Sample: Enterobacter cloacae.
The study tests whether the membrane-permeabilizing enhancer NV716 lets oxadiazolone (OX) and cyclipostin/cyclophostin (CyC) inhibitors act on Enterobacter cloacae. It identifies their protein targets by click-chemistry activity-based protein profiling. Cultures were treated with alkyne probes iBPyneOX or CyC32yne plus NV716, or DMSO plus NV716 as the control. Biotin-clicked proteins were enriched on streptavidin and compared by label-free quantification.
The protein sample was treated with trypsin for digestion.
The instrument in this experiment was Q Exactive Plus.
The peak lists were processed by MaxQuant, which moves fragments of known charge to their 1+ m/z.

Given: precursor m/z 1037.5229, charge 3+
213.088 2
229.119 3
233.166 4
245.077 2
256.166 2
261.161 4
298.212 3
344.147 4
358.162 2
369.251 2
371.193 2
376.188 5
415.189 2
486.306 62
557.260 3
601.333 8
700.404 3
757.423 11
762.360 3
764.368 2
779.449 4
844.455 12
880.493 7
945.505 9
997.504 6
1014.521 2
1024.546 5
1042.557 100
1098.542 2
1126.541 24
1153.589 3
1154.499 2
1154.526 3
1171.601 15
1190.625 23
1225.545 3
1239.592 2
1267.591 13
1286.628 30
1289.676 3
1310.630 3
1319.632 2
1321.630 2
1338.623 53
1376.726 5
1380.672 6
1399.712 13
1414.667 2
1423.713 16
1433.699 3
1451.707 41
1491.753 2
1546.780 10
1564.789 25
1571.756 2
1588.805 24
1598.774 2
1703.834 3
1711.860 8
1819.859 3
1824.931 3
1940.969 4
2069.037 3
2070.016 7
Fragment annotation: 486.306 [y_4], 601.333 [y_5], 700.404 [y_6], 757.423 [y_7], 844.455 [y_8], 945.505 [y_9], 1042.557 [y_10], 1171.601 [y_11], 1286.628 [y_12], 1399.712 [y_13], 1546.780 [y_14], 298.212 [b_3], 369.251 [b_4], 997.504 [b_9], 1126.541 [b_10], 1338.623 [b_12], 1451.707 [b_13], 1564.789 [b_14], 1711.860 [b_15], 1824.931 [b_16], 1024.546 [y_10-H2O], 1153.589 [y_11-H2O], 1433.699 [b_13-H2O], 1098.542 [a_10], 1310.630 [a_12], 1423.713 [a_13], 213.088 [PD internal], 229.119 [DI internal], 233.166 [LF-CO internal], 245.077 [DE internal], 256.166 [ALA internal], 261.161 [LF internal], 358.162 [LDE internal], 376.188 [FLD internal], 557.260 [PTSGVD internal]
Proposed sequence: LALAC[+57.0215]SLMHEPDILFLDEPTSGVDPLTR (confidence 0.50); or LALAC[+57.0215]SLMHEPDILFLDEPTSGVDPITR (confidence 0.50)
Neutral mass: 3109.547 Da